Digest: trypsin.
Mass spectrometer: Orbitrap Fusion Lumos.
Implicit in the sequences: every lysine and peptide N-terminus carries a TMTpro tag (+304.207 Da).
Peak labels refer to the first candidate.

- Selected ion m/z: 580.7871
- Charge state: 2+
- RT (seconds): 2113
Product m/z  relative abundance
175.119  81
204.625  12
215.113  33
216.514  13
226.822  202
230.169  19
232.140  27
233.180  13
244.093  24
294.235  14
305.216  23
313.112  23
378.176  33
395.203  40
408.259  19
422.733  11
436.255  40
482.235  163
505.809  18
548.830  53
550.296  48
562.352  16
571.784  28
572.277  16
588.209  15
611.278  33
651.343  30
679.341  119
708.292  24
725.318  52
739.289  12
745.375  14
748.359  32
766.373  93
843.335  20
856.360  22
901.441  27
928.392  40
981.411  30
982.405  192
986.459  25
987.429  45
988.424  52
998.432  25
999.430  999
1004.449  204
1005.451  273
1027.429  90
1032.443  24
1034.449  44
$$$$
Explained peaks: 175.119 (y1) | 232.140 (y2) | 395.203 (y3) | 482.235 (y4) | 611.278 (y5) | 725.318 (y6) | 436.255 (b1) | 550.296 (b2) | 679.341 (b3) | 766.373 (b4) | 986.459 (b6) | 215.113 (y2-NH3) | 378.176 (y3-NH3) | 708.292 (y6-NH3) | 748.359 (b4-H2O) | 408.259 (a1) | 651.343 (a3) | 571.784 (parent-H2O^2) | 572.277 (parent-NH3^2) | 305.216 (cleaved tag)
Candidate: MNQ(deam)SYGR
Confidence in the match: 0.99
Other possibilities: none close
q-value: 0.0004; Measured neutral mass: 1159.560 Da; Order taken from the database: none